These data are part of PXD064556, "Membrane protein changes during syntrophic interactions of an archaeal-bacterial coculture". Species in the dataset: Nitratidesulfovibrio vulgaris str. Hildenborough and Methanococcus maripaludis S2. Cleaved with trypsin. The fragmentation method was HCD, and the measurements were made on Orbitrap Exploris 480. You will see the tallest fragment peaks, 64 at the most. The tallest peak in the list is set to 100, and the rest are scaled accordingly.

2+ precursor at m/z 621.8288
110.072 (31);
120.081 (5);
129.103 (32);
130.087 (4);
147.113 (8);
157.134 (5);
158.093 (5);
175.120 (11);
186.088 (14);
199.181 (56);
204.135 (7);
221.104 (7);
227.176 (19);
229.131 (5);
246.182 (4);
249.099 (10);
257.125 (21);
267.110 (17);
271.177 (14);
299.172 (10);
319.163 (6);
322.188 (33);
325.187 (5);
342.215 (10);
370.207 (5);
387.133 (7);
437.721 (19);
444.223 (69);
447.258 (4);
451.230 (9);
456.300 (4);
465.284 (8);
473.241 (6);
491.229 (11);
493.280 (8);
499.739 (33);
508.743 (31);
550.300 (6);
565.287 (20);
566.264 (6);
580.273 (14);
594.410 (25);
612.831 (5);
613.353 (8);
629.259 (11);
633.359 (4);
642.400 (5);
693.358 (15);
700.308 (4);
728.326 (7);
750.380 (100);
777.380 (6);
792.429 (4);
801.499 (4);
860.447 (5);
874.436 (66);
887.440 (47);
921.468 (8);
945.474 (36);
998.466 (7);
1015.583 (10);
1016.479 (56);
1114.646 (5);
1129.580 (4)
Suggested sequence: LIEHGLEEFR, confident, 99%
Mods: none
Formula: C56H87N15O17
Monoisotopic mass: 1241.6404 Da
Error: +2.1 ppm
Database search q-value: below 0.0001
From protein: Anaerobic Ribonucleoside-triphosphate reductase (nrdD, Q6M0P2)
Residues: 156-165
Protein's organism: Methanococcus maripaludis
Neutral mass: 1241.643 Da
Peaks accounted for: 110.072 immonium H, 120.081 immonium F, 158.093 y1-NH3, 175.120 y1, 199.181 a2, 227.176 b2, 249.099 int. EH-H2O, 267.110 int. EH, 322.188 y2, 444.223 y7++, 451.230 y3, 465.284 a4, 493.280 b4, 499.739 y8-H2O++, 508.743 y8++, 550.300 b5, 565.287 y9++, 580.273 y4, 693.358 y5, 750.380 y6, 792.429 b7, 887.440 y7, 921.468 b8, 998.466 y8-H2O, 1016.479 y8